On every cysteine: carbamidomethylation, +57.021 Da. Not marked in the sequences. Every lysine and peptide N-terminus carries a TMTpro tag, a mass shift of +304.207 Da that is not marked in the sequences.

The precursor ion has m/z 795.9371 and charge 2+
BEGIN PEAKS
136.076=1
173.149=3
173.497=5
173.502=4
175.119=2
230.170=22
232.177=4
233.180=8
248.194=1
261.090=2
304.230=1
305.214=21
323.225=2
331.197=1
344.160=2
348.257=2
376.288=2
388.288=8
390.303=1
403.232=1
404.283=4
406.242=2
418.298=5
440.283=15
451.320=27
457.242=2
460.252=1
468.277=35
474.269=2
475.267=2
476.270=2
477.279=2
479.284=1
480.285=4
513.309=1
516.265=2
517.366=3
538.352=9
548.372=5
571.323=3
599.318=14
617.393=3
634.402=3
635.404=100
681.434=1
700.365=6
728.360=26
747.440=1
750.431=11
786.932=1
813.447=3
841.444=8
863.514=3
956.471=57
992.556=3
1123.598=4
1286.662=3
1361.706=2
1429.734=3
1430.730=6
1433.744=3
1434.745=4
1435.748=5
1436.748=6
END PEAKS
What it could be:
- YMELDPSK (99%)
Modified residues: only the fixed ones
Molecular formula: C59[13C]14H117N11[15N]4O21S
Calculated mass: 1589.8620 Da
Error: -1.5 ppm
Cleavages seen: 7 of 7
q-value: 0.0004
Protein's organism: Rattus norvegicus
Order not fixed by the main ion series: none
Matched peaks: {"immonium Y": 136.076, "int(ME)": 261.090, "whole tag": 305.214, "a1": 440.283, "y1": 451.320, "b1": 468.277, "y2": 538.352, "a2": 571.323, "b2": 599.318, "y3-H2O": 617.393, "y3": 635.404, "a3": 700.365, "b3": 728.360, "y4": 750.431, "prec-H2O 2+": 786.932, "a4": 813.447, "b4": 841.444, "y5": 863.514, "b5": 956.471, "y6": 992.556, "y7": 1123.598}

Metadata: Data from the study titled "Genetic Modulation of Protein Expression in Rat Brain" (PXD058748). organism=Rattus norvegicus. Sample conditions: material: whole brain. Proteins were cut into peptides with trypsin. How were the spectra acquired? On Orbitrap Fusion, using HCD.